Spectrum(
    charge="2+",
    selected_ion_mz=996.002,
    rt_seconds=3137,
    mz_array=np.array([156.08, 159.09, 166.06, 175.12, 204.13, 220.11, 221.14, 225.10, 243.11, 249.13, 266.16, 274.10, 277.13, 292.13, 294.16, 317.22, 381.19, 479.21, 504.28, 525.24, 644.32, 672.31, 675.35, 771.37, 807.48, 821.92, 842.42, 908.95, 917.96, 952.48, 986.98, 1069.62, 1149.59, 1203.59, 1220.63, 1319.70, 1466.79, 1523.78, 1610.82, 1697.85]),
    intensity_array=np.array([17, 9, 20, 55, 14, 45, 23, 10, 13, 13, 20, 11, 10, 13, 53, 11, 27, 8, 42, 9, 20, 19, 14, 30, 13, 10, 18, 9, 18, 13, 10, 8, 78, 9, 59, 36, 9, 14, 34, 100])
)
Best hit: [+57.0215]-VHSSGFVAPYTLSQGLDR 70% or VH[+57.0215]SSGFVAPYTLSQGLDR 10% or other 20%
Localization is not certain.
Peak labels (first sequence): 175.12 = y1, 675.35 = y6, 1149.59 = y10, 1220.63 = y11, 1319.70 = y12, 1466.79 = y13, 1523.78 = y14, 1610.82 = y15, 1697.85 = y16, 917.96 = y17²⁺, 294.16 = b2, 381.19 = b3, 525.24 = b5, 672.31 = b6, 771.37 = b7, 842.42 = b8, 1203.59 = b11, 908.95 = b17²⁺, 266.16 = a2, 644.32 = a6, 986.98 = parent-H2O²⁺, 225.10 = int. HS, 292.13 = int. SGF

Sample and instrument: Species sampled: Escherichia coli. Protein cleavage by trypsin. The instrument was Q Exactive, and the fragmentation method was HCD.